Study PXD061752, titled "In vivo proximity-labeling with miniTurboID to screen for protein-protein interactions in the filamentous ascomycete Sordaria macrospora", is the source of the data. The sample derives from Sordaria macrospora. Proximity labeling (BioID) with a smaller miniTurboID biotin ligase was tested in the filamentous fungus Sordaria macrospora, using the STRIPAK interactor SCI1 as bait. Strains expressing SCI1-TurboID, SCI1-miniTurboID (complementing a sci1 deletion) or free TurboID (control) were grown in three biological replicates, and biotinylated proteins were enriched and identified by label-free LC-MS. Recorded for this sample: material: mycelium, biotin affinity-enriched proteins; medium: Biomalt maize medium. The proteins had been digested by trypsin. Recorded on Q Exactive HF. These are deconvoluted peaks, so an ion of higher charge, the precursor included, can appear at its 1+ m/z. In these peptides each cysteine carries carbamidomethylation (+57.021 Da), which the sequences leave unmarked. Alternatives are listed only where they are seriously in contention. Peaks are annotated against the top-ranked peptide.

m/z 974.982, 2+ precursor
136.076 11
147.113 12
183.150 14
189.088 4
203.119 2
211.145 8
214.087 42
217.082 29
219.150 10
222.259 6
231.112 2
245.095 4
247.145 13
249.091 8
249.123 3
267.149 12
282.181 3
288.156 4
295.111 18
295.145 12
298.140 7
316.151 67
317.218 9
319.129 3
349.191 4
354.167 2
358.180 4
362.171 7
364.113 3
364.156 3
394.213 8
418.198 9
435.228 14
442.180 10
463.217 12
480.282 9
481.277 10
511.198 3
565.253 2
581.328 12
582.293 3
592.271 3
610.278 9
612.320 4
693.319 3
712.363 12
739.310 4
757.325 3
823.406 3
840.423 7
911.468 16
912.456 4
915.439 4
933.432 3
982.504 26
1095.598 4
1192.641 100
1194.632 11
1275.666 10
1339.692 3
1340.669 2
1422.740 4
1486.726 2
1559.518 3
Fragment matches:
mz,ion
147.113,y1
317.218,y3
480.282,y4
581.328,y5
712.363,y6
840.423,y7
911.468,y8
982.504,y9
1095.598,y10
1192.641,y11
1339.692,y12
1486.726,y13
217.082,b2
316.151,b3
463.217,b4
610.278,b5
757.325,b6
823.406,y7-NH3
1422.740,y13-CH4SO
915.439,y16-H2O^2+
298.140,b3-H2O
592.271,b5-H2O
739.310,b6-H2O
189.088,a2
288.156,a3
582.293,a5
183.150,PI-CO internal
211.145,PI internal
219.150,VF-CO internal
245.095,M[Oxidation]P internal
247.145,VF internal
267.149,FF-CO internal
282.181,PIA internal
295.111,FM[Oxidation] internal
295.145,FF internal
358.180,M[Oxidation]PI internal
362.171,DVF internal
394.213,VFF internal
442.180,FFM[Oxidation] internal
481.277,PIAAQ internal
612.320,PIAAQM internal
136.076,immonium Y
Peptide call: TDVFFM[Oxidation]PIAAQMTYGIK
Estimated confidence: 99%
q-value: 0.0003 | From protein: Elongation factor 1-alpha (SMACR_03426, A0A8S8ZCE2) | Position in protein: 481-497 | Protein's organism: Sordaria macrospora | Observed mass: 1947.949 Da